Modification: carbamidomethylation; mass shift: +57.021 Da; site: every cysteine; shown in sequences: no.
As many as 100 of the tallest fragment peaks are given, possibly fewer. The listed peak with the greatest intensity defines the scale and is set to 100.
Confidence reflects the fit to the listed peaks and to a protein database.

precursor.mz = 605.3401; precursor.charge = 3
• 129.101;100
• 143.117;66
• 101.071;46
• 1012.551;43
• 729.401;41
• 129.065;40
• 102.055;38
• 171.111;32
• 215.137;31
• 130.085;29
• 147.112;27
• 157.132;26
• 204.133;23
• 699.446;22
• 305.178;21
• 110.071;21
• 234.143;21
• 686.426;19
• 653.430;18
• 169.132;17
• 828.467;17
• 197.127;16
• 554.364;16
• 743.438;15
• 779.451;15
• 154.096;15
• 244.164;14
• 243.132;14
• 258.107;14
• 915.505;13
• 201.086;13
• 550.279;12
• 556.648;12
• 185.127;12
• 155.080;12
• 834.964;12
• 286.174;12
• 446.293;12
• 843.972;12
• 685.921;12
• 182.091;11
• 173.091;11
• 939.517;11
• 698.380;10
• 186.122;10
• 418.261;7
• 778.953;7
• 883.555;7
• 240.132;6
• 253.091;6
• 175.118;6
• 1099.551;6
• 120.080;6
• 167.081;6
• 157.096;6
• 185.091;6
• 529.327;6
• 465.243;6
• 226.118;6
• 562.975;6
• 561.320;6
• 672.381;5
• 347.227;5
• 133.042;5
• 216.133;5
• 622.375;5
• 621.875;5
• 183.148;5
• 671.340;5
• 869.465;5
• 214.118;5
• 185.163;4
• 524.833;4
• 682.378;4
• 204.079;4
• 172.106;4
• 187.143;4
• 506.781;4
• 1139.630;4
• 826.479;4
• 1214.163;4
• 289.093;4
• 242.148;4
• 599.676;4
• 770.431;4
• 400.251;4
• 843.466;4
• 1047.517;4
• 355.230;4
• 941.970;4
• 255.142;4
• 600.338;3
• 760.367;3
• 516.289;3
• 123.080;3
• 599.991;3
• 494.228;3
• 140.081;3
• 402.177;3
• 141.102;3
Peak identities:
y1 +K 147.112
y2 +G 204.133
y3 +T 305.178
y4 +L 418.261
y11(2+) 621.875
y12(2+) +K 685.921
y13(2+) +D 743.438
y14(2+) +A 778.953
y15(2+) +E 843.466
b2 +GA 129.065
b3 +E 258.107
y1-H2O 129.101
y1-NH3 130.085
y2-H2O 186.122
y4-H2O 400.251
y5-NH3 529.327
y14-NH3(2+) 770.431
y15-NH3(2+) 834.964
a2 101.071
imm E 102.055
y11(2+) 13C 622.375
y12(2+) 13C 686.426
Interpretation: GAEADKIRGQLEKLTGK
Conf.: very strong
Modified residues: none | Chemical formula: C77H136N24O26 | Precursor error: -4.0 ppm | Matched intensity: 35% | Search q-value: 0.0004 | Source protein: Small ribosomal subunit protein uS3 (rpsC, Q9L0D4) | Protein positions: 80-96 | Neutral mass: 1812.998 Da | Residues the ladder does not order: G1-A2, I7-K13

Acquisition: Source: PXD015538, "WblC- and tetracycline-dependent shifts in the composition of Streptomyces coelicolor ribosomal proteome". Material from Streptomyces coelicolor A3(2) was analysed. The sample: strain: A3(2); material: 70S ribosome fraction; genotype: wblC deletion mutant; treatment: tetracycline; dose: 0.25 µg/ml; time: 2 h. Protease for the digest: trypsin. MS2 spectra: HCD, acquired on Q Exactive.